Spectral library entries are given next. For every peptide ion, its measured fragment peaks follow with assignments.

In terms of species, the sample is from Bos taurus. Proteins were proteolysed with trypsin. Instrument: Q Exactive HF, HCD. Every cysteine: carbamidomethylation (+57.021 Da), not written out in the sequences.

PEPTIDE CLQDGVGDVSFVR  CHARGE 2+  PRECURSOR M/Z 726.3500
147.113 16
155.117 9
159.092 16
166.060 10
173.128 8
175.120 26 y(1)
183.116 9
201.125 11
223.154 10
229.100 10
246.127 100 a(2)
251.151 20
274.122 31 b(2)
304.121 60
402.181 23 b(3)
427.697 9
508.285 14 y(4)
556.200 10
607.356 21 y(5)
628.313 9
693.359 14
779.408 52 y(7)
878.480 12 y(8)
935.489 37 y(9)
1050.518 36 y(10)
1161.548 21 y(11)-NH3
1178.574 28 y(11)
1179.555 11
Confidence in the match: 0.99

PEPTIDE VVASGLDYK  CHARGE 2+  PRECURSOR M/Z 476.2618
143.118 40
147.113 47 y(1)
155.081 9
159.091 19
170.060 14
171.149 100 a(2)
173.092 31
173.129 14
175.119 35
185.165 28
187.144 12
198.124 11
199.144 33 b(2)
201.087 18
201.123 27
213.159 16
229.118 23
230.048 9
230.150 14
235.144 14
247.076 24
248.160 56
262.151 10
264.102 43
276.168 11
304.128 22
310.178 30 y(2)
361.244 14
444.213 9
451.228 9
458.261 16
504.276 15
605.328 28
667.304 14
682.347 12 y(6)
693.360 14
752.393 33
753.381 73 y(7)
754.372 22
852.440 9 y(8)
Confidence in the match: 0.99